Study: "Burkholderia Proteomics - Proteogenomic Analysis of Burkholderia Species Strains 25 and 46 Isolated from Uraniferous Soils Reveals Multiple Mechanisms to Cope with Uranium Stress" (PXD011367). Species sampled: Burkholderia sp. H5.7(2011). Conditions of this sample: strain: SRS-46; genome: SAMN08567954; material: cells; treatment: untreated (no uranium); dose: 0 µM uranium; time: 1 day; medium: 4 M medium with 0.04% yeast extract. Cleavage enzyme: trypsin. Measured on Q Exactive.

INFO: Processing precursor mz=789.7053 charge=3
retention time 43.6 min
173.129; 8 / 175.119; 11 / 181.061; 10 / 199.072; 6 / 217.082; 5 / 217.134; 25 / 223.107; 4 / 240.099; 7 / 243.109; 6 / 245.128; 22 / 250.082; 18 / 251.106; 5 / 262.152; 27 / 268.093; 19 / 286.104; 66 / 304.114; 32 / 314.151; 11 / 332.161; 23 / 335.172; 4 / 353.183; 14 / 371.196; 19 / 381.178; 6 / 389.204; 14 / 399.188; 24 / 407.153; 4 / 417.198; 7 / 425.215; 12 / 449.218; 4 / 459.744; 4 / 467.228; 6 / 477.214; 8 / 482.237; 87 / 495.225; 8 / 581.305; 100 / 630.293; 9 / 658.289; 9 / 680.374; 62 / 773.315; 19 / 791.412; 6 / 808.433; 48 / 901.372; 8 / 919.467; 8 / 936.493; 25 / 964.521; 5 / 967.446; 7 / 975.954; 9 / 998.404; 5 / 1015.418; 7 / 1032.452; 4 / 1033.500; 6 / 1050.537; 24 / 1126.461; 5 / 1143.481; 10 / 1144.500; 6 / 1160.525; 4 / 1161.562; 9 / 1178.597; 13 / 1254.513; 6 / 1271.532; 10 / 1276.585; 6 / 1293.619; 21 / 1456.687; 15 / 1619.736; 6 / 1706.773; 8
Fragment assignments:
mz,ion
175.12,y1
262.15,y2
425.22,y3
482.24,y4
581.31,y5
680.37,y6
808.43,y7
936.49,y8
1050.54,y9
1178.60,y10
1293.62,y11
1456.69,y12
1619.74,y13
1706.77,y14
975.95,y16^2
217.08,b2
304.11,b3
417.20,b4
245.13,y2-17
791.41,y7-17
919.47,y8-17
459.74,y8-18^2
1033.50,y9-17
1161.56,y10-17
1276.59,y11-17
967.45,y16-17^2
199.07,b2-18
286.10,b3-18
399.19,b4-18
389.20,a4
223.11,internal SY-28
243.11,internal QN
251.11,internal SY
314.15,internal PFS-18
332.16,internal PFS
495.23,internal PFSY
658.29,internal PFSYY
773.32,internal PFSYYD
Matches:
- ESSIPFSYYDQNQQVVGYSR | confident, 99%
Matched intensity: 77%; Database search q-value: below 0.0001; Residues the ladder does not order: E1-S2, P5-F6